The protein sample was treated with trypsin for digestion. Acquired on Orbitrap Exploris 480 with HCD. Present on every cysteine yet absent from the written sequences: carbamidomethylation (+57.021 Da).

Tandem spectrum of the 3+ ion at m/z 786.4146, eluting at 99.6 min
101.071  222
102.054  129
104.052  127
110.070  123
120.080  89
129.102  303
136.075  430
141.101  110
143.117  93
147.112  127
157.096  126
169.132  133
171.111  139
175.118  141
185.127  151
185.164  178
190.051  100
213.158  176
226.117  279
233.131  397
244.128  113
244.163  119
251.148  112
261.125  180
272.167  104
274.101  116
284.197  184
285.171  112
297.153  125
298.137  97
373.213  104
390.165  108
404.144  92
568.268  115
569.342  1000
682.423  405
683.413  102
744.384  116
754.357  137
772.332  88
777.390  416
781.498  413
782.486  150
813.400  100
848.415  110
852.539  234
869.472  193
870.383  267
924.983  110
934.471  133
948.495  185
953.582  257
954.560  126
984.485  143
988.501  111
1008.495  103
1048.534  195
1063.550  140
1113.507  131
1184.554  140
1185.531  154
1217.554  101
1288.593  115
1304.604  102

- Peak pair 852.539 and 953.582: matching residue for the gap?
  The distance between the peaks is 101.043, which fits the residue mass of threonine (T), 101.048.

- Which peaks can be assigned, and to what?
  175.118: y1 +R | 272.167: y2 +P | 373.213: y3 +T | 569.342: y5 +PV | 285.171: y5++ | 682.423: y6 +L | 781.498: y7 +V | 852.539: y8 +A | 953.582: y9 +T | 157.096: b2 +GV | 244.128: b3 +S | 813.400: b9 | 1048.534: y20-H2O++ | 226.117: b3-H2O | 297.153: b4-H2O | 568.268: b7-NH3 | 129.102: a2 | 143.117: internal AV-CO | 171.111: internal AV | 185.164: internal VL-CO | 213.158: internal VL | 284.197: internal AVL | 101.071: Q immonium | 102.054: E immonium | 136.075: Y immonium

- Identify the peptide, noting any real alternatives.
  GVSANGVEVDYQGQTAVLPVTPR 90%

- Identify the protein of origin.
  ATP-binding component of ABC transporter (pRL110489, Q1M5P7, Rhizobium johnstonii), residues 248 to 270 (not unique: other genes encoding it, 4).

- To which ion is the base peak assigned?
  Peak at m/z 569.342, assigned y5: the last 5 residues (PVTPR), charge 1+.

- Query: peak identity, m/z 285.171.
  At m/z 285.171 the ion is y5++, which denotes the last 5 residues (PVTPR), charge 2+.